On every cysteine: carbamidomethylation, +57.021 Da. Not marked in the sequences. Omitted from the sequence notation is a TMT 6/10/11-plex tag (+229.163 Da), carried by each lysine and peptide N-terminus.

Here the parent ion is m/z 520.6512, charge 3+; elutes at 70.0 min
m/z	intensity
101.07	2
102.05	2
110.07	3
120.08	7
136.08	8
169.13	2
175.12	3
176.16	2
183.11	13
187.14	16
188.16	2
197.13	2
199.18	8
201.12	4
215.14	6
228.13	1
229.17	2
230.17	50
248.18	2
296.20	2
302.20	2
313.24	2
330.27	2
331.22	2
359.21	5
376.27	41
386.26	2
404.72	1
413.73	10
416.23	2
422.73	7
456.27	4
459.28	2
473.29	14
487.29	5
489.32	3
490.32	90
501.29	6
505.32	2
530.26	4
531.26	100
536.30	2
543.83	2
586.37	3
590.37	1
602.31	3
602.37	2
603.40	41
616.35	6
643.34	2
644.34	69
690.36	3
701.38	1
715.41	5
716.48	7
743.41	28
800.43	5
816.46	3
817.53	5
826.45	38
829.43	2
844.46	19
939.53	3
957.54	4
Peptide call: EGDIVTLINK
Match confidence: secure
Theoretical neutral mass: 1558.9336 Da
Intensity explained: 83%
Bond coverage: 9 of 9
Protein: SH3 domain-containing kinase-binding protein 1 (Sh3kbp1, Q8R550)
Species: Mus musculus
Neutral mass: 1558.932 Da
Order not fixed by the main ion series: none
Fragment assignments: 531.26 b3; 490.32 y2; 644.34 b4; 230.17 whole tag; 603.40 y3; 376.27 y1; 826.45 b6-18; 743.41 b5; 844.46 b6; 187.14 int TL-28; 473.29 y2-17; 183.11 int VT-18; 716.48 y4; 616.35 a4; 215.14 int TL; 817.53 y5; 359.21 b1; 715.41 a5; 957.54 b7; 201.12 int VT; 939.53 b7-18; 586.37 y3-17; 816.46 a6; 416.23 b2; 102.05 imm E; 302.20 y3^2; 197.13 int TL-18; 331.22 a1; 228.13 int IN

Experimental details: The biological material was derived from Mus musculus. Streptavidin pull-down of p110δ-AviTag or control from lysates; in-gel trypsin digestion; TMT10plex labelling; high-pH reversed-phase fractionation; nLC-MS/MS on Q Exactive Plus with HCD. Conditions of this sample: material: CD4+ T cell blasts; extract: streptavidin affinity purification; mixed: p110δ-AviTag vs control pull-down, unstimulated vs TCR-stimulated. Enzymatic digestion was performed using trypsin. Instrument: Q Exactive Plus; fragmentation: HCD.